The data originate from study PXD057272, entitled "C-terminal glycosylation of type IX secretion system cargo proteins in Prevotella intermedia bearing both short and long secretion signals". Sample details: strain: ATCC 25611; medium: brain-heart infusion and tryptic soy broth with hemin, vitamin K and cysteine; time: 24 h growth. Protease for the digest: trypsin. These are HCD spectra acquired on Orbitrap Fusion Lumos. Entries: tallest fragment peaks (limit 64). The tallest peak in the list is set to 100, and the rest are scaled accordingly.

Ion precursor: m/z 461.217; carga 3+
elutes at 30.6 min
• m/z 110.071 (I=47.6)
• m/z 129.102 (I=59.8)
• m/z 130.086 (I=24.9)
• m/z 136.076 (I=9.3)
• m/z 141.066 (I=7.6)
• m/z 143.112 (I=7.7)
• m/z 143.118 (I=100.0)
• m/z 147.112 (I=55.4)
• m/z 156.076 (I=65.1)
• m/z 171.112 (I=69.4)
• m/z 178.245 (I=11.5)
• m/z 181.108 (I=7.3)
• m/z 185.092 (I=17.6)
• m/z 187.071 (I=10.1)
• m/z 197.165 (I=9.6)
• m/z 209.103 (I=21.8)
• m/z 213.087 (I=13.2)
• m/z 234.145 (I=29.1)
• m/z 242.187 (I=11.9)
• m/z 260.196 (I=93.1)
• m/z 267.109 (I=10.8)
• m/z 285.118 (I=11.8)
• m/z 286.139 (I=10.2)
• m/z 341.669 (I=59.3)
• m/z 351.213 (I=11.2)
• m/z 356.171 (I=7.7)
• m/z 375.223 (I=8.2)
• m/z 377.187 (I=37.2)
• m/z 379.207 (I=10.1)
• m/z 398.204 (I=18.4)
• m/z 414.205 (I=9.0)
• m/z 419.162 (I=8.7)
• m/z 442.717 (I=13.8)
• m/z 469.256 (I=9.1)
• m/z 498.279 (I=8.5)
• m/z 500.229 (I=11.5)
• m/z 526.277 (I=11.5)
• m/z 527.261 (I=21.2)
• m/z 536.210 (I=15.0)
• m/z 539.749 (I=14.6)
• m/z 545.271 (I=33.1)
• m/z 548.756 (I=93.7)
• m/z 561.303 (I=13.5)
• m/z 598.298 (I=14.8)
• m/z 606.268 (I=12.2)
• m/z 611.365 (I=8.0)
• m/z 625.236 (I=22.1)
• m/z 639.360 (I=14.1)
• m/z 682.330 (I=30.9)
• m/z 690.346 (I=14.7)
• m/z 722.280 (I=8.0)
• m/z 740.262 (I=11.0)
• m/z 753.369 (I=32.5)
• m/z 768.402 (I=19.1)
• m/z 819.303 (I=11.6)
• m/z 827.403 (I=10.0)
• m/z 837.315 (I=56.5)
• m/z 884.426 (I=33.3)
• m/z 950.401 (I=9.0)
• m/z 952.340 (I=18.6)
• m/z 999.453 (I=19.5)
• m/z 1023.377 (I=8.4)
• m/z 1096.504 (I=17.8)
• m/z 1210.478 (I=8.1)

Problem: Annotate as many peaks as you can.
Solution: y(1)+ 147.112; y(2)+ 260.196; y(3)+ 375.223; y(4)+ 561.303; y(5)+ 690.346; y(6)+ 827.403; y(6)++ 414.205; y(7)+ 884.426; y(7)++ 442.717; y(8)+ 999.453; y(8)++ 500.229; y(9)+ 1096.504; y(9)++ 548.756; y(10)++ 606.268; b(2)+ 171.112; b(3)+ 286.139; y(1)-H2O+ 129.102; y(1)-NH3+ 130.086; y(2)-H2O+ 242.187; y(9)-H2O++ 539.749; a(2)+ 143.118; internal-DP-CO 185.092; internal-AD 187.071; internal-DP 213.087; internal-HE 267.109; internal-PDGHE 536.210; H immonium 110.071

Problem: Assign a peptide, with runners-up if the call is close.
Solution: VADPDGHEWDLK
Probability correct: 99%
Lower-ranked matches: none found

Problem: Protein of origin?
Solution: Peptidase (CLI71_03815, A0A2A6EGU5), residues 678 to 689; the same sequence is also encoded elsewhere (other genes: 12).

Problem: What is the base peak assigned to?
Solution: m/z 143.118 represents a(2)+, namely the first 2 residues (VA), charge 1+, minus CO.

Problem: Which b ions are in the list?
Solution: b2 and b3.

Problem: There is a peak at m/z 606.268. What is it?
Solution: The ion y(10)++ gives the peak at m/z 606.268; it corresponds to the last 10 residues (DPDGHEWDLK), charge 2+.